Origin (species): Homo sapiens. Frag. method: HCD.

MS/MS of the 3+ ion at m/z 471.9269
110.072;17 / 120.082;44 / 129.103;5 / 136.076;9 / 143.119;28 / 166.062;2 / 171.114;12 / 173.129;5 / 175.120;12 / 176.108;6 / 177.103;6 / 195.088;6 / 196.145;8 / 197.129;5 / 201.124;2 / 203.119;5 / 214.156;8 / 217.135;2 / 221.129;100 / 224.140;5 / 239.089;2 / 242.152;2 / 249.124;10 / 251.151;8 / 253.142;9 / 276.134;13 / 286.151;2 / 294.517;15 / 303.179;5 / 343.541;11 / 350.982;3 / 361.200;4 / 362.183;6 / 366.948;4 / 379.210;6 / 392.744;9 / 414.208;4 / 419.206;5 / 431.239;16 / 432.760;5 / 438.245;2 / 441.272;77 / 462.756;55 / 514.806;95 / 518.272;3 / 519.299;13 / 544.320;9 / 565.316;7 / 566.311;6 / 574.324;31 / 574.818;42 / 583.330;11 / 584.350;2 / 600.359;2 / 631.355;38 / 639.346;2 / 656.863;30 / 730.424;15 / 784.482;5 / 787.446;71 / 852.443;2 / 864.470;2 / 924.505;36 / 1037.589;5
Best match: TFQIHGVSLQQR 99%
Mods: none
Precursor error: +4.5 ppm
Intensity explained: 63%
Backbone bonds with an ion: 11 of 11
Protein: Protein mono-ADP-ribosyltransferase PARP11 (PARP11, Q9NR21)
What each peak is:
110.072: imm. H
120.082: imm. F
173.129: SL-CO internal
175.120: y1
195.088: HG internal
201.124: SL internal
214.156: QI-CO internal
221.129: a2
242.152: QI internal
249.124: b2
251.151: IH internal
276.134: FQ internal
286.151: y2-NH3
303.179: y2
379.210: QIH internal
414.208: y3-NH3
431.239: y3
438.245: y11^3
462.756: y8^2
519.299: y9^2
544.320: y4
574.324: y10-H2O^2
574.818: y10-NH3^2
583.330: y10^2
631.355: y5
656.863: y11^2
730.424: y6
787.446: y7
852.443: b8-H2O
924.505: y8
1037.589: y9